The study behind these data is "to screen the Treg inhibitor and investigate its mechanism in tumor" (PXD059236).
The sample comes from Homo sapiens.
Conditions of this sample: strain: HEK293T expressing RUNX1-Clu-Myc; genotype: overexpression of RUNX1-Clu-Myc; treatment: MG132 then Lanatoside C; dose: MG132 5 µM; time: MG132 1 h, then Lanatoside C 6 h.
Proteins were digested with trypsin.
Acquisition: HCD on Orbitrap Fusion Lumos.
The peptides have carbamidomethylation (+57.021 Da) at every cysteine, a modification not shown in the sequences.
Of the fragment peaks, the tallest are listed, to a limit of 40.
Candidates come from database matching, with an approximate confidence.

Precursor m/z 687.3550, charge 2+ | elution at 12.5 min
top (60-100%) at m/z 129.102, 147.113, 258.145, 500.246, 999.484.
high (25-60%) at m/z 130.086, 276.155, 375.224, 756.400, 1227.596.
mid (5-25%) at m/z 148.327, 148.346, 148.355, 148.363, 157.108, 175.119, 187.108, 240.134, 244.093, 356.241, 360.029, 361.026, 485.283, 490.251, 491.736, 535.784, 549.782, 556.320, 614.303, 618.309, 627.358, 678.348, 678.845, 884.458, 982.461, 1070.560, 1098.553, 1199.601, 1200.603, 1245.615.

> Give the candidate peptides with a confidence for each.
1) RAKEAAEQDVEK	very strong, 99%

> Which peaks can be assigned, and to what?
- y1 +K, 147.113
- y2 +E, 276.155
- y3 +V, 375.224
- y4 +D, 490.251
- y5 +Q, 618.309
- b3 +RAK, 356.241
- b4 +E, 485.283
- b5 +A, 556.320
- b6 +A, 627.358
- b7 +E, 756.400
- b8 +Q, 884.458
- b9 +D, 999.484
- b9^2, 500.246
- b10 +V, 1098.553
- b10^2, 549.782
- b11 +E, 1227.596
- b11^2, 614.303
- y1-18, 129.102
- y1-17, 130.086
- y2-18, 258.145
- y11-18, 1199.601
- b9-17, 982.461
- b9-17^2, 491.736
- a10, 1070.560
- prec-18^2, 678.348
- prec-17^2, 678.845
- internal QD, 244.093
- y11-18 isotope, 1200.603

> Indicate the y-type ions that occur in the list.
y1, y2, y3, y4 and y5.

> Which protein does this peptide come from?
Large ribosomal subunit protein eL13 (RPL13, P26373), residues 198 to 209.

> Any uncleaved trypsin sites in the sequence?
Missed cleavages: 2; C-terminal to R1 and K3.